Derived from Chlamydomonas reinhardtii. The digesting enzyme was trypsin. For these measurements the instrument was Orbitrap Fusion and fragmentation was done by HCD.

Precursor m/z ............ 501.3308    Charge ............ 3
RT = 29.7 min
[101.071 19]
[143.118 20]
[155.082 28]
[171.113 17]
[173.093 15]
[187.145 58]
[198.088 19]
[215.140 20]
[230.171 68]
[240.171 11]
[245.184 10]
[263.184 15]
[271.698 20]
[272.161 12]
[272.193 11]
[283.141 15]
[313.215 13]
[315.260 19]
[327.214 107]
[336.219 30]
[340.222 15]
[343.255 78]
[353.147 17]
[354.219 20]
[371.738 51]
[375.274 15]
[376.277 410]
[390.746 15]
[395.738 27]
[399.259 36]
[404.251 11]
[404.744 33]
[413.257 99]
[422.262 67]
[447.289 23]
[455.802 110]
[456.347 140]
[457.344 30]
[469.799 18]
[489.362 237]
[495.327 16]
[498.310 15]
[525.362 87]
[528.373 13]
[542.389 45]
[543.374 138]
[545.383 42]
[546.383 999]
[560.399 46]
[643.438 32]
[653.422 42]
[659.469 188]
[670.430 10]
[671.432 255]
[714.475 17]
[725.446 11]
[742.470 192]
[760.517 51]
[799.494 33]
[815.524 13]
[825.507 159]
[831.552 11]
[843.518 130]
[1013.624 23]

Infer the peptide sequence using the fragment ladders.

With a charge of 3+, the precursor at m/z 501.3308 amounts to 1500.971 Da as a neutral molecule.

y series, C-terminal end first, starting from the mass of water plus a proton (19.018):
y1 376.277: +357.259 = K(+229.16)
y2 489.362: +113.085 = L/I
y3 546.383: +57.021 = G
y4 659.469: +113.086 = L/I
y5 760.517: +101.048 = T
y6 831.552: +71.035 = A
From: last y ion; to: whole peptide (MH+); difference: 670.43 = a gap (residues unknown)

b series, read from the N-terminus, starting from a proton (1.007):
b1 343.255: +342.248 = L/I with the terminal +229.16
b3 543.374: +200.119 = maybe L/I + S, or T + V; order not shown
b4 671.432: +128.058 = Q
b5 742.470: +71.038 = A
b6 843.518: +101.048 = T
b8 1013.624: +170.106 = maybe A + V, or G + L/I; order not shown
From the last b ion to the whole peptide (MH+, less water): 470.34 = maybe K(+229.16) + L/I; order not shown

So far the sequence reads (tmt)-L[200.119 Da]QATLGLK(tmt), with masses in place of the unread parts. Mass does not tell L from I, so L stands for either.

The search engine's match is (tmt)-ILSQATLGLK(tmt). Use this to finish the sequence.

200.119: LS, 200.116 by calculation
Its calculated mass is 1500.965 Da, and the precursor gives 1500.971.

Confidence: 0.99
Identified fragments:
y1: 376.277
y2: 489.362
y2^2: 245.184
y3: 546.383
y4: 659.469
y5: 760.517
y6: 831.552
b1: 343.255
b3: 543.374
b4: 671.432
b5: 742.470
b6: 843.518
b8: 1013.624
y3-H2O: 528.373
b3-H2O: 525.362
b4-H2O: 653.422
b5-NH3: 725.446
b6-H2O: 825.507
a1: 315.260
a4: 643.438
a5: 714.475
a6: 815.524
p-H2O^3: 495.327
int(LG-CO): 143.118
int(AT-H2O): 155.082
int(LG): 171.113
int(AT): 173.093
int(TL-CO): 187.145
int(TL): 215.140
int(TLG): 272.161
imm Q: 101.071
intact tag: 230.171